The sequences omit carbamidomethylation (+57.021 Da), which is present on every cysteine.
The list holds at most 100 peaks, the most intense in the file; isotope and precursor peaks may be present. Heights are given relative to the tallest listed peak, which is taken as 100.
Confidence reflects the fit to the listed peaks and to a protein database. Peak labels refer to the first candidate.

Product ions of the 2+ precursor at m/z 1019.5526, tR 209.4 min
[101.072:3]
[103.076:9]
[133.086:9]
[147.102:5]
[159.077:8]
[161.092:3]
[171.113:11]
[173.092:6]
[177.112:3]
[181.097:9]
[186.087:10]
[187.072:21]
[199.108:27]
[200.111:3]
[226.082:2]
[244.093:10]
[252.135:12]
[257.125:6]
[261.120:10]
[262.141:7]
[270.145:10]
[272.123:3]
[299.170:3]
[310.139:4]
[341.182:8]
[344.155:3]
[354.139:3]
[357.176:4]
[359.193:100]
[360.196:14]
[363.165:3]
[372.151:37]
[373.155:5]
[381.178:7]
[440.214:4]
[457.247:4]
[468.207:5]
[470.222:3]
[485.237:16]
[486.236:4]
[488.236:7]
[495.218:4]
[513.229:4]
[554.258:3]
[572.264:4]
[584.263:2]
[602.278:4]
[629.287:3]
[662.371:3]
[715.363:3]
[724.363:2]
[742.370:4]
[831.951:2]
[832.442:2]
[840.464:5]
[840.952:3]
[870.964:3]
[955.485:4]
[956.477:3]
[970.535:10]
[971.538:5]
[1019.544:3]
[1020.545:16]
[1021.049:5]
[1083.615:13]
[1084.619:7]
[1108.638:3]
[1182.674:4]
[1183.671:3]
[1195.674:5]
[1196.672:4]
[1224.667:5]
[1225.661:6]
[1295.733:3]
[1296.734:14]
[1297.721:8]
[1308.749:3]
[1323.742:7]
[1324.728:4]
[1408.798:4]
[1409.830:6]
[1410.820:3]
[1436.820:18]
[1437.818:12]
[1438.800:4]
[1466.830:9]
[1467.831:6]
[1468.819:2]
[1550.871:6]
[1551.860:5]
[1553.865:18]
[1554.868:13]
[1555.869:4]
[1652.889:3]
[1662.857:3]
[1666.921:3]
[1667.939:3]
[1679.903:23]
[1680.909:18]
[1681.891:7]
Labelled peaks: 161.092 y2, 262.141 y3, 359.193 y4, 488.236 y5, 602.278 y6, 715.363 y7, 970.535 y9, 1083.615 y10, 1182.674 y11, 1296.734 y12, 1409.830 y13, 1466.830 y14, 1553.865 y15, 187.072 b2, 244.093 b3, 372.151 b4, 485.237 b5, 572.264 b6, 629.287 b7, 742.370 b8, 955.485 b10, 1224.667 b12, 1323.742 b13, 662.371 b13++, 1436.820 b14, 1550.871 b15, 1679.903 b16, 840.464 b16++, 341.182 y4-H2O, 470.222 y5-H2O, 584.263 y6-H2O, 226.082 b3-H2O, 354.139 b4-H2O, 468.207 b5-NH3, 554.258 b6-H2O, 724.363 b8-H2O, 1662.857 b16-NH3, 831.951 b16-NH3++, 159.077 a2, 344.155 a4, 1196.672 a12, 1019.544 precursor++, 171.113 int(GL), 173.092 int(TA), 181.097 int(PT-H2O), 186.087 int(GQ), 199.108 int(PT), 252.135 int(PTA-H2O), 257.125 int(AGQ), 270.145 int(PTA), 299.170 int(GQI), 357.176 int(INE), 101.072 Imm-Q, 200.111 int(PT) isotope, 360.196 y4 isotope, 373.155 b4 isotope, 486.236 b5 isotope, 971.538 y9 isotope, 1084.619 y10 isotope, 1183.671 y11 isotope, 1225.661 b12 isotope, 1437.818 b14 isotope, 1467.831 y14 isotope, 1554.868 y15 isotope, 1555.869 y15 2nd isotope, 1680.909 b16 isotope
Rank 1: DAGQISGLNVLRVINEPTAA 0.99
PTMs: none
Theoretical neutral mass: 2037.0855 Da
Matched intensity: 79%
Bond coverage: 17 of 19
Protein match: Stress-70 protein, mitochondrial (HSPA9, P38646)
Residues: 207-226
Taxon: Homo sapiens
Neutral mass: 2037.091 Da

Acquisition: The sample was obtained from Homo sapiens. Sample conditions: material: colorectal tissue, microdissected cells (FFPE); clinical group: adenoma. Fragmentation method: HCD.